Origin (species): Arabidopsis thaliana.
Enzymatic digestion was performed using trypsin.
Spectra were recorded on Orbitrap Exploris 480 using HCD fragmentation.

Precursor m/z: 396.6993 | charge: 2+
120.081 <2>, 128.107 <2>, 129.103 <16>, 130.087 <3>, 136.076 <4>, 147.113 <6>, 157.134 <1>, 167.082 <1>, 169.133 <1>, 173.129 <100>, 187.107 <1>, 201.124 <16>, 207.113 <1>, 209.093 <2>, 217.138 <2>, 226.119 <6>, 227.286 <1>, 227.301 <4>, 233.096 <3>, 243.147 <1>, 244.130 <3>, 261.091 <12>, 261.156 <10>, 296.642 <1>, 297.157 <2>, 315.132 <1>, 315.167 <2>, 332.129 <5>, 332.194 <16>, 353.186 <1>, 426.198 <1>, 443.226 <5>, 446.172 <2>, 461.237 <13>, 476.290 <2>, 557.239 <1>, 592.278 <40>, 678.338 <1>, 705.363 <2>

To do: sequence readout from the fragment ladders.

Since the precursor at m/z 396.6993 has charge 2+, its neutral mass is 791.384 Da.

The y-ion series, read from the C-terminus, with a start of 19.018 (water plus a proton):
y1 147.113: +128.095 = K
y2 261.156: +114.043 = N
y3 332.194: +71.038 = A
y4 461.237: +129.043 = E
y5 592.278: +131.041 = M
y6 705.363: +113.085 = L/I
Between the last y ion and the whole peptide (MH+): 87.03 = S

The matched peptide is SLMEANK, calculated mass 791.385 Da. Telling L from I takes more than these masses.

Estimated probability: 0.99
Matched peaks: 173.129 a2, 592.278 y5, 332.194 y3, 201.124 b2, 129.103 y1-H2O, 461.237 y4, 261.091 int. ME, 261.156 y2, 147.113 y1, 332.129 int. MEA, 443.226 y4-H2O, 244.130 y2-NH3, 233.096 int. ME-CO, 130.087 y1-NH3, 315.167 y3-NH3, 705.363 y6, 446.172 int. MEAN, 243.147 y2-H2O, 296.642 y5++, 315.132 int. EAN, 353.186 y6++